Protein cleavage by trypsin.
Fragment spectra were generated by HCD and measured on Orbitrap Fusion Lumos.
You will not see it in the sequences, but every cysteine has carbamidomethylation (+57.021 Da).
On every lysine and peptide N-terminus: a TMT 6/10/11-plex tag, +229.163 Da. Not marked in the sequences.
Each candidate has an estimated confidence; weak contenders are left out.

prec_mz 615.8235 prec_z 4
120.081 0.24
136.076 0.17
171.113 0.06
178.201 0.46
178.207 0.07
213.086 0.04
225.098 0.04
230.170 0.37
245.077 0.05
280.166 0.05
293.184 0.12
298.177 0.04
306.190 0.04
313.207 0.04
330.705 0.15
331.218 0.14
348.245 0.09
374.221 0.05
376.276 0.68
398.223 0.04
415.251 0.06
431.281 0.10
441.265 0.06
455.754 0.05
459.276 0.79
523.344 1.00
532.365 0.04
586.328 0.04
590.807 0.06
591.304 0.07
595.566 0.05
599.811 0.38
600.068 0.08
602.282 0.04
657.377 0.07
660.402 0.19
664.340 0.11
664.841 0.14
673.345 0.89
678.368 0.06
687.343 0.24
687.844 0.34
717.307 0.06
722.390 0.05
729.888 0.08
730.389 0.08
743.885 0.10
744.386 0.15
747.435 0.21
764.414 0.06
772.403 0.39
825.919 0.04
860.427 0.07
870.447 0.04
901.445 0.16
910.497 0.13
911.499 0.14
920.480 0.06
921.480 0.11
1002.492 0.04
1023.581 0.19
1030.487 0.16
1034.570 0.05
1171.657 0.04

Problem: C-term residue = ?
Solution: Lysine (K).

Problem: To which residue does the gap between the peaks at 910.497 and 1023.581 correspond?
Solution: The step is 113.084; leucine or isoleucine (L/I) has residue mass 113.084 and matches it.

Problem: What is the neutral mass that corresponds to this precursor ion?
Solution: 2459.265 Da; that is (m/z − 1.00728) times 4.

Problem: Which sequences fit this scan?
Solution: TQPTDEEM(ox)LFIYSHFK 0.90

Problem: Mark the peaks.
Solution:
120.081,F immonium
136.076,Y immonium
225.098,int SH
230.170,intact tag
245.077,int DE
330.705,y3^2
331.218,b1
374.221,y4^2
376.276,y1
431.281,a2
441.265,b2-18
455.754,y5^2
459.276,b2
523.344,y2
657.377,b4
660.402,y3
747.435,y4
772.403,b5
901.445,b6
910.497,y5
911.499,y5+i
1002.492,a7
1023.581,y6
1030.487,b7

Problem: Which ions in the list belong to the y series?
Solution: y1, y2, y3, y4, y5 and y6.

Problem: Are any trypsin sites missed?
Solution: No missed sites.

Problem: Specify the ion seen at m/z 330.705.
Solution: mz=330.705; ion=y3^2; description=the last 3 residues (HFK), charge 2+

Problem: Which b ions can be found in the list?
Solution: b1, b2, b4, b5, b6 and b7.